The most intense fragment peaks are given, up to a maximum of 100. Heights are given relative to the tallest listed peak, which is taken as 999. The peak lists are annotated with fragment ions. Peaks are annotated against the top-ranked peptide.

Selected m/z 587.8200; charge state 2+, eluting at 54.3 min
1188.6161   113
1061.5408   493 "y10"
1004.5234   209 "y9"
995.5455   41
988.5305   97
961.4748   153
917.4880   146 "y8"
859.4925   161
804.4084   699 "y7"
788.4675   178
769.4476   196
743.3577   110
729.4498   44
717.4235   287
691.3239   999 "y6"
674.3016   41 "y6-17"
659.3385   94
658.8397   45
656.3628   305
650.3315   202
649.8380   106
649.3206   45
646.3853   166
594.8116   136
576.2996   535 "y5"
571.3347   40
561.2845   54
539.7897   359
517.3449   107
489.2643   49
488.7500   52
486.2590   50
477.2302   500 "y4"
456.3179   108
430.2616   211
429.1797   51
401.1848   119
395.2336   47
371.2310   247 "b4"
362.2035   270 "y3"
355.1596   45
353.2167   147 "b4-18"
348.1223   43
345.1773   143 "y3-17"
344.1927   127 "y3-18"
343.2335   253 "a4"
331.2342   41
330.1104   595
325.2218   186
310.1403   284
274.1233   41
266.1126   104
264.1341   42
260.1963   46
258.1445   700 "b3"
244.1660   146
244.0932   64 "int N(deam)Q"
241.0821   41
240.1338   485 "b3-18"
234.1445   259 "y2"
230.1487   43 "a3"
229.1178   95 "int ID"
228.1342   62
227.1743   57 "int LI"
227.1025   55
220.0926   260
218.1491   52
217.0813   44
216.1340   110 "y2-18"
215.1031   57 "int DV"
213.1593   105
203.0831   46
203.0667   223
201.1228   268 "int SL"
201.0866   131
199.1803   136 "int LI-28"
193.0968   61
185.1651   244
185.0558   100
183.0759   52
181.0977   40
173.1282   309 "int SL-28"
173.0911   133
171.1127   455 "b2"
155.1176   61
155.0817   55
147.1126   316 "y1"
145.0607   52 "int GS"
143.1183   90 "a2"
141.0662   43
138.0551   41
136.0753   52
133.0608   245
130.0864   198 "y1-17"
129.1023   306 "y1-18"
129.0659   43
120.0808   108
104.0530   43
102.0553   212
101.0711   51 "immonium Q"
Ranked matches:
1) IGSLIDVN(deam)QSK (very strong)
Mods: deamidation on N8
Elemental formula: C50H87N13O19
Monoisotopic mass: 1173.6241 Da
Matched intensity: 53%
Bonds covered: 10 of 10
Measured neutral mass: 1173.625 Da

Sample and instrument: The sample was sourced from Homo sapiens. Sample details: method: Q Exactive, LC-MS/MS. For digestion, trypsin was used. The fragmentation method was HCD.